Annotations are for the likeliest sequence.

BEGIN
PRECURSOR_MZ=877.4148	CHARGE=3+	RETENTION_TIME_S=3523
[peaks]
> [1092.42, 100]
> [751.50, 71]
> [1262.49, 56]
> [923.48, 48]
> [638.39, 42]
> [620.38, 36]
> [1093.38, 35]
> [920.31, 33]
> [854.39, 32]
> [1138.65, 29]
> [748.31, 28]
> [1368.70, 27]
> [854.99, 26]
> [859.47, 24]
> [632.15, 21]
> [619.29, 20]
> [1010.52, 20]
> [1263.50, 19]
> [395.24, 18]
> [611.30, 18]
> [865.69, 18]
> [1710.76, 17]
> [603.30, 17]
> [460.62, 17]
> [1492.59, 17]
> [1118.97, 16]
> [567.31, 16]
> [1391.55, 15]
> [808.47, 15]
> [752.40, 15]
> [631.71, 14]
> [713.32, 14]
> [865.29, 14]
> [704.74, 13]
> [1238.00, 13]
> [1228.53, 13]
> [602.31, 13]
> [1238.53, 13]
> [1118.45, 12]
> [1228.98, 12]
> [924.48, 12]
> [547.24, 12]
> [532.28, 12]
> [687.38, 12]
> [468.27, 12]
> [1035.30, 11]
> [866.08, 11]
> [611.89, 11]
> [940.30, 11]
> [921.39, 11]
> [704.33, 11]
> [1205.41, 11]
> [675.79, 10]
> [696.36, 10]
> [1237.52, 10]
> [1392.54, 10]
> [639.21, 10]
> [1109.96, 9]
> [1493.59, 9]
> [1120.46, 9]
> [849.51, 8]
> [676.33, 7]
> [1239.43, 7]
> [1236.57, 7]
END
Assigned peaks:
395.24  y3
468.27  b1
532.28  y4
567.31  b2
603.30  y11++
619.29  y5
620.38  b3-H2O or b9++
632.15  y12++
638.39  b3
639.21  b3 13C
687.38  y13-H2O++
696.36  y13++
704.33  b11-H2O++
713.32  b11++
748.31  y6
751.50  b4
752.40  b4 13C
808.47  b5
854.39  y16++
920.31  y8
921.39  y8 13C
923.48  b6
924.48  b6 13C
940.30  y18++
1010.52  b7
1035.30  y9
1092.42  y10
1093.38  y10 13C
1109.96  b19-NH3++ or b19-H2O++
1118.97  b19++
1205.41  y11
1228.53  b21++
1262.49  y12
1263.50  y12 13C
1368.70  b10
1391.55  y13
1392.54  y13 13C
1492.59  y14
1493.59  y14 13C
1710.76  b14
Best hit: [TMTpro]-YVAIGDSQTEGLGDGDESHGYR
Confidence: firm, 99%
Competing matches: none close
Chemical formula: C105[13C]7H169N29[15N]2O42 | Calculated monoisotopic mass: 2629.2217 Da | Matched intensity: 73% | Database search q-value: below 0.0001 | Taxon: Streptomyces formicae

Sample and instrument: The sample comes from Streptomyces formicae. Experimental condition: material: whole-cell biomass; medium: SFM agar; time: 5 days growth. The digest was prepared with trypsin. Acquisition: CID on Orbitrap Eclipse. Fragments were measured at unit resolution, so match them within 0.5 m/z.